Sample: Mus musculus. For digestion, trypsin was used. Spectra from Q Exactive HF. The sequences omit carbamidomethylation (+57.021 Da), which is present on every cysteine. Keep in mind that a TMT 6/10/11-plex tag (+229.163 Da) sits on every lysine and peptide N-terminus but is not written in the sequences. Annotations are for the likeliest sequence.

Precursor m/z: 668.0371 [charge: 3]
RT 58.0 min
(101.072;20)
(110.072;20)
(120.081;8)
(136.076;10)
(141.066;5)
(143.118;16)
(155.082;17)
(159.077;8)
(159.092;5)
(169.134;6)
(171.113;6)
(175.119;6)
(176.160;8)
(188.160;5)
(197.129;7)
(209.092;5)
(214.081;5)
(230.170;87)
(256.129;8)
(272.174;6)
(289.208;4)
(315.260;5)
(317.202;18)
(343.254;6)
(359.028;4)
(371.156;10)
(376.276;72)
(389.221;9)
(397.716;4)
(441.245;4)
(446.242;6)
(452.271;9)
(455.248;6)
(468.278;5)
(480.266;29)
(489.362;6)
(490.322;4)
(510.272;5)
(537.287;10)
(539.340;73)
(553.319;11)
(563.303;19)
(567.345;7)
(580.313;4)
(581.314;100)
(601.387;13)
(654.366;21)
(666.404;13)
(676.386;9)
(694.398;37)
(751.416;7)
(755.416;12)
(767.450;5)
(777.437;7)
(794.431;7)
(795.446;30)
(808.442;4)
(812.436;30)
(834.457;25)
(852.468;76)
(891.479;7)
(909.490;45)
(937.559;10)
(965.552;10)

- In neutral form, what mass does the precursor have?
  2001.089 Da, i.e. (m/z − 1.00728) × 3.

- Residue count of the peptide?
  The peptide has 14 residues.

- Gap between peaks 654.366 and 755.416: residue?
  The observed gap, 101.050, agrees with the residue mass of threonine (T), 101.048.

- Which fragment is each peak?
  y1	376.276
y2	539.340
y3	654.366
y4	755.416
y5	812.436
y6	909.490
y6^2	455.248
b1	317.202
b2	480.266
b3	581.314
b4	694.398
b5	795.446
b6	852.468
b7	965.552
y5-18	794.431
y5-18^2	397.716
y6-18	891.479
y6-18^2	446.242
y7-18^2	510.272
b3-18	563.303
b4-18	676.386
b5-18	777.437
b6-18	834.457
a1	289.208
a2	452.271
a3	553.319
a4	666.404
a5	767.450
a7	937.559
int(TG-18)	141.066
int(GL-28)	143.118
int(PG)	155.082
int(TG)	159.077
int(GL)	171.113
int(PGT)	256.129
int(PGTD)	371.156
Imm-Q	101.072
Imm-Y	136.076
cleaved tag	230.170

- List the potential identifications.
  SYTITGLQPGTDYK
ID confidence: near certain, 99%
Other contenders: -